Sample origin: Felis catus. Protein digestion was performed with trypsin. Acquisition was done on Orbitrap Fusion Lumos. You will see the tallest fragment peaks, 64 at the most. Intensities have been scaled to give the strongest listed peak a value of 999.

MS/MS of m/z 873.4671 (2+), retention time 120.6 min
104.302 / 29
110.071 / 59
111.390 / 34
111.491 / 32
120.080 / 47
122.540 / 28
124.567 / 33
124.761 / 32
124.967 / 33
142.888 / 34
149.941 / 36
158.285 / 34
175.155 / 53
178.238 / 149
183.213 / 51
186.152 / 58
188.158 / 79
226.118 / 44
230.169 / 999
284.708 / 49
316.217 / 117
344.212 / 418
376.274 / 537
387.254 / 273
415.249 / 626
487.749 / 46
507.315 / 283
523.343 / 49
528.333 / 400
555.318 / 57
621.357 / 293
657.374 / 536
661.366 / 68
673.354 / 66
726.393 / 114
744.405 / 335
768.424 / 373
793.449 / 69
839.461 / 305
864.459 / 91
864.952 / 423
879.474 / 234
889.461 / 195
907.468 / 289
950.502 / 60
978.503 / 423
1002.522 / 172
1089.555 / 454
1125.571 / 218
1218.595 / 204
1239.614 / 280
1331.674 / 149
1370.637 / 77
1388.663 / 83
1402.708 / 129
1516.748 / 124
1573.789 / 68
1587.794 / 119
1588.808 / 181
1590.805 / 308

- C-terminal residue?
  Lysine, K.

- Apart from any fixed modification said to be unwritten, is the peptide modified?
  Yes, it carries a TMT 6/10/11-plex tag on the N-terminus and a TMT 6/10/11-plex tag on K11.

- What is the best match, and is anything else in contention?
  [TMT6plex]-NALESYAFNMK[TMT6plex]
Conf.: firm

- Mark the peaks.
  cleaved tag 230.169, b2 415.249, y1 376.274, b4 657.374, y7 1089.555, p-NH3^2 864.952, b7 978.503, b1 344.212, b3 528.333, y4 768.424, b5 744.405, y5 839.461, y3 621.357, b6 907.468, y2 507.315, b9 1239.614, a2 387.254, a6 879.474, b8 1125.571, y8 1218.595, b6-H2O 889.461, y6 1002.522, y9 1331.674, y10 1402.708, a1 316.217, b5-H2O 726.393, p-H2O^2 864.459, imm(F) 120.080

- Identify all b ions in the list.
  b1, b2, b3, b4, b5, b6, b7, b8 and b9.

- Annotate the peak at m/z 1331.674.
  You are looking at y9 at m/z 1331.674, which corresponds to the last 9 residues (LESYAFNMK), charge 1+.

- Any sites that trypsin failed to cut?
  None present.